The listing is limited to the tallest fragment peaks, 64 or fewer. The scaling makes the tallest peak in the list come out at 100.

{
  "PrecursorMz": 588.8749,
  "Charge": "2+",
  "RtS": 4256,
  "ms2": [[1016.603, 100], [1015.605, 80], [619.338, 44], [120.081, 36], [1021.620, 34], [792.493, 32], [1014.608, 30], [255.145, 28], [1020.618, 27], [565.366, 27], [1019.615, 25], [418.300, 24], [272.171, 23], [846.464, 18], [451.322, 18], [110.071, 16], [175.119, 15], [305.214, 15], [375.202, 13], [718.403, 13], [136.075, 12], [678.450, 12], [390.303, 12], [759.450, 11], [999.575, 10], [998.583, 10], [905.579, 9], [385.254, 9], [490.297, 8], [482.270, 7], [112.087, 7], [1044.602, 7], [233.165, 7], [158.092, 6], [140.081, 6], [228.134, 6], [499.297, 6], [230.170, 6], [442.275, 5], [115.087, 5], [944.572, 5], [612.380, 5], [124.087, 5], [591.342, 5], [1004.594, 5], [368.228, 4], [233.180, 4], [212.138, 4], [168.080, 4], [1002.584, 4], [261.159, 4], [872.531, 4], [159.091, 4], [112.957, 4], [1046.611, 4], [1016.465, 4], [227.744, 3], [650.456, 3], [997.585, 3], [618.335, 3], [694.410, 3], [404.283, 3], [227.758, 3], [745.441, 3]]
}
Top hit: (tmtpro)-IFINLPR 99%
Theoretical neutral mass: 1175.7351 Da; Error: +0.1 ppm; Share of listed intensity explained: 35%; Bonds covered: 6 of 6; Protein: Thioredoxin-like protein 1 (TXNL1, O43396); Species: Homo sapiens
Labelled peaks:
| m/z | ion |
|---|---|
| 112.087 | immonium R-17 |
| 120.081 | immonium F |
| 158.092 | y1-17 |
| 175.119 | y1 |
| 255.145 | y2-17 |
| 272.171 | y2 |
| 305.214 | intact tag |
| 368.228 | y3-17 |
| 375.202 | internal FIN |
| 385.254 | y3 |
| 390.303 | a1 |
| 418.300 | b1 |
| 482.270 | y4-17 |
| 499.297 | y4 |
| 565.366 | b2 |
| 612.380 | y5 |
| 650.456 | a3 |
| 678.450 | b3 |
| 759.450 | y6 |
| 792.493 | b4 |
| 905.579 | b5 |

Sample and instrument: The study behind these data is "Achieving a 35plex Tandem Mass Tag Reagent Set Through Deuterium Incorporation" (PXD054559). Sample organism: Homo sapiens. Cell lysis in 8 M urea/EPPS, reduction (TCEP), alkylation (iodoacetamide), chloroform-methanol precipitation, Lys-C/trypsin digestion, TMTpro/TMTproD labelling with bridge channel, pooling, Sep-Pak desalting; Orbitrap Exploris 480 / Eclipse LC-MS/MS. The sample: material: cells. enzyme=trypsin. Ion dissociation was performed by HCD.